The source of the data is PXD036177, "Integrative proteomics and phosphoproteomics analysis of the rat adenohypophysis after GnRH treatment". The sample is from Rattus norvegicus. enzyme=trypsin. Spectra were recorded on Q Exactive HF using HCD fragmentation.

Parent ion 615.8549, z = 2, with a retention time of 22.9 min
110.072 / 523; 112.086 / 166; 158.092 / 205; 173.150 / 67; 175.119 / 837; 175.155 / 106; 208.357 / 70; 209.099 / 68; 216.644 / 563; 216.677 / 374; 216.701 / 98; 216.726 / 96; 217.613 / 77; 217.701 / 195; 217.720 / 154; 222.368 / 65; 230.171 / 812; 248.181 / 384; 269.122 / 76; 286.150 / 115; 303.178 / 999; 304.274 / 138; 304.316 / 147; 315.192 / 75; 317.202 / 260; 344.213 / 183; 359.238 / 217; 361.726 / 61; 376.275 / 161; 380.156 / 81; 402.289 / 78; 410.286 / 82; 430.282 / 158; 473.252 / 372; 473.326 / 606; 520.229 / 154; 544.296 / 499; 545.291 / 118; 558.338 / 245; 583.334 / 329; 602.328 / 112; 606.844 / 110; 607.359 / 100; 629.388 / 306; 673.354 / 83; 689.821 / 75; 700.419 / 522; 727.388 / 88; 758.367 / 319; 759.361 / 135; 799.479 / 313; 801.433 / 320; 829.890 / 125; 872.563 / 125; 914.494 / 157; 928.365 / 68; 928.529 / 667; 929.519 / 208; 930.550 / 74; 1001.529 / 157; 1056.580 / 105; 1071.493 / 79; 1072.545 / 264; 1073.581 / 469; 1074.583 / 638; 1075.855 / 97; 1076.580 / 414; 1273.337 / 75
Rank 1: [TMT6plex]-SLQAAVEQR
Chance of being right: 99%
Other contenders: n/a
Mods: a TMT 6/10/11-plex tag on the N-terminus | Formula: C49[13C]4H92N15[15N]O17 | Calculated monoisotopic mass: 1229.6931 Da | Precursor error: +1.8 ppm | Explained intensity: 41% | Bonds covered: 8 of 8 | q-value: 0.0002 | Taxon: Rattus norvegicus | Residues whose order the peaks leave open: none
Peak labels: y_1 (175.119), y_2 (303.178), y_5 (602.328), y_6 (673.354), y_7 (801.433), y_8 (914.494), b_1 (317.202), b_2 (430.282), b_3 (558.338), b_4 (629.388), b_5 (700.419), b_6 (799.479), b_7 (928.529), b_8 (1056.580), y_1-NH3 (158.092), y_2-NH3 (286.150), a_2 (402.289), p-H2O²⁺ (606.844), imm R-NH3 (112.086), intact tag (230.171)